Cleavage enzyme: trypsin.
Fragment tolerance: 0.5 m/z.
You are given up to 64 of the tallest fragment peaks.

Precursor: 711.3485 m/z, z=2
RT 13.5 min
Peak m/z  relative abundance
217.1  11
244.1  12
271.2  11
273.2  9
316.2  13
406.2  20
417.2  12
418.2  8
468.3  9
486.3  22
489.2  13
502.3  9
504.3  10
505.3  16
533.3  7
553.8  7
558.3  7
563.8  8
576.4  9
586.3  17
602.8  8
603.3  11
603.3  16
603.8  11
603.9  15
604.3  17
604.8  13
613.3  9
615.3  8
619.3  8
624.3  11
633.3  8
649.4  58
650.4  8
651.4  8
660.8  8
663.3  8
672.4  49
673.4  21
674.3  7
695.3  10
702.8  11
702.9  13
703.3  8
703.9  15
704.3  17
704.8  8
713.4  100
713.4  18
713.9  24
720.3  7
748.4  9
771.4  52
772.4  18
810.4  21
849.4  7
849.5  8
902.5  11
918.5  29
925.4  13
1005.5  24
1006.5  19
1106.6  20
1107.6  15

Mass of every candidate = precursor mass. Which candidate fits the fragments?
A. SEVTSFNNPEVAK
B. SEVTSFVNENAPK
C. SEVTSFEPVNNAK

B: SEVTSFVNENAPK. The number of matched b and y ions is 11 for A, 14 for B and 11 for C.

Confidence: confident, 99%
Peak labels:
771.4: y(7)
672.4: y(6)
918.5: y(8)
1005.5: y(9)
486.3: b(5)-H2O
673.4: y(6) isotope
1106.6: y(10)
1006.5: y(9) isotope
772.4: y(7) isotope
603.3: y(11)++
316.2: b(3)
417.2: b(4)
244.1: y(2)
217.1: b(2)
504.3: b(5)
633.3: b(6)-H2O
553.8: y(10)++
558.3: y(5)